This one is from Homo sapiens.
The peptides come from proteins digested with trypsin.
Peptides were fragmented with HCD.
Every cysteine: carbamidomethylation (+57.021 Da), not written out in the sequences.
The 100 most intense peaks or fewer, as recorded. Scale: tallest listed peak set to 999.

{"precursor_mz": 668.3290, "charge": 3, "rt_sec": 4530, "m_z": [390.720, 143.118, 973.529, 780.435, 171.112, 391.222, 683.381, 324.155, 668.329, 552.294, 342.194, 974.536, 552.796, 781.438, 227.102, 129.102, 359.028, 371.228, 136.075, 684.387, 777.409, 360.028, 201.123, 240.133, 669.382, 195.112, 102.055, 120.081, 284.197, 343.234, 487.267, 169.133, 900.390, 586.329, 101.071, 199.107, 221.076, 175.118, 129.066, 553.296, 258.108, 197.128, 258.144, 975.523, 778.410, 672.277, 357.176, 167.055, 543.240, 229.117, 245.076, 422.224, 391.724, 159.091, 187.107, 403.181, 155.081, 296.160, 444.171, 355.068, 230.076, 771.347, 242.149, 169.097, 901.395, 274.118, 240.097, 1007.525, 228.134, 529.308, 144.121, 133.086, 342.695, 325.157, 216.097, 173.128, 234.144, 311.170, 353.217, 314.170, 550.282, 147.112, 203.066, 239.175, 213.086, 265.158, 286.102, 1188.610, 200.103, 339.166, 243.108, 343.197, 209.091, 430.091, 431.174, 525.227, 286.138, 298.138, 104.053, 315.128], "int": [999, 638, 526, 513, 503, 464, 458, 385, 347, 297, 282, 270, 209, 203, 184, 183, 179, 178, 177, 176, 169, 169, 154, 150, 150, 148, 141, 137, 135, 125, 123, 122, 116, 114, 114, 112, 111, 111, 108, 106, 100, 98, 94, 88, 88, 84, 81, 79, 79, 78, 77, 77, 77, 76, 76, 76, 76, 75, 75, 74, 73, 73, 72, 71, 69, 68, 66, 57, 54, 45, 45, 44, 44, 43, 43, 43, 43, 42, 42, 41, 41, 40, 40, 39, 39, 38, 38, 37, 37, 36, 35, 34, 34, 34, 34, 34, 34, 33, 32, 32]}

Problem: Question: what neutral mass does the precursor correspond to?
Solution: Subtract 1.00728 from the m/z and multiply the result by 3: 2001.965 Da.

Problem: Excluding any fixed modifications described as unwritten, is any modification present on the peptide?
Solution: Nope.

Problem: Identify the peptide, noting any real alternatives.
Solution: GAADEVEVEPPEPPGPVASR (99%)

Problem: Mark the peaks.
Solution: y8++ (390.720) | y8 (780.435) | y8++ iso1 (391.222) | y7 (683.381) | int EPP (324.155) | prec+++ (668.329) | y11++ (552.294) | y7++ (342.194) | y11++ iso1 (552.796) | y8 iso1 (781.438) | y7 iso1 (684.387) | int VAS-H2O (240.133) | imm. E (102.055) | b9 (900.390) | y6 (586.329) | a2 (101.071) | y1 (175.118) | b2 (129.066) | y11++ iso2 (553.296) | int AAD (258.108) | int VAS (258.144) | b7 (672.277) | b6 (543.240) | y8++ iso2 (391.724) | b5 (444.171) | b8 (771.347) | b9 iso1 (901.395) | y5 (529.308) | y7++ iso1 (342.695) | int EPP iso1 (325.157) | y5++ (265.158) | b3 (200.103) | y7++ iso2 (343.197) | b6-H2O (525.227) | b4 (315.128)
Likely co-fragmented peptide: AVLSTDVQNTPVNLQTSSK [z=3] - y1 (147.112) | b2 (171.112) | y2 (234.144) | b3 (284.197) | b4 (371.228) | y4 (422.224) | y5 (550.282) | y7 (777.409) | y9 (973.529)